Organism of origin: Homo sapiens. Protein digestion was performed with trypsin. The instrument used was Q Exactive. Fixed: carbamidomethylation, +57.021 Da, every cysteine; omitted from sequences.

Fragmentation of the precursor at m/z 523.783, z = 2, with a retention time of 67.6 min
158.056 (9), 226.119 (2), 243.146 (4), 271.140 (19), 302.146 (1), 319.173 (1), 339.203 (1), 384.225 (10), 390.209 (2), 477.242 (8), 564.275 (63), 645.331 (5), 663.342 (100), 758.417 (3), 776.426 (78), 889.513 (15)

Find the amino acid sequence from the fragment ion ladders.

The 2+ precursor at m/z 523.783 corresponds to a neutral mass of 1045.551 Da.

y series, C-terminal residue first, counted from water plus a proton (19.018):
y? 319.173: +300.155 = a stretch that the mass alone does not identify
y? 390.209: +71.036 = A
y? 477.242: +87.033 = S
y? 564.275: +87.033 = S
y? 663.342: +99.067 = V
y? 776.426: +113.084 = L/I
y? 889.513: +113.087 = L/I
From the end of the y ladder to the whole peptide (MH+): 157.05 = N with the terminal +43.01

b series, N-terminal end first, starting from the mass of a proton (1.007):
b1 158.056: +157.049 = N with the terminal +43.01
b2 271.140: +113.084 = L/I
b3 384.225: +113.085 = L/I

Partial sequence: [Carbamyl]-NLLVSSA[300.155]. Read L as L or I.

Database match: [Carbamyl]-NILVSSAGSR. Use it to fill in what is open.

GSR accounts for the 300.155 gap (calc. 300.155).
Peptide mass: 1045.552 Da (calculated).

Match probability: 0.90
Fragment annotation: b1 = 158.056 | a2 = 243.146 | b2 = 271.140 | y3-NH3 = 302.146 | y3 = 319.173 | b3 = 384.225 | y4 = 390.209 | y5 = 477.242 | y6 = 564.275 | y7-H2O = 645.331 | y7 = 663.342 | y8-H2O = 758.417 | y8 = 776.426 | y9 = 889.513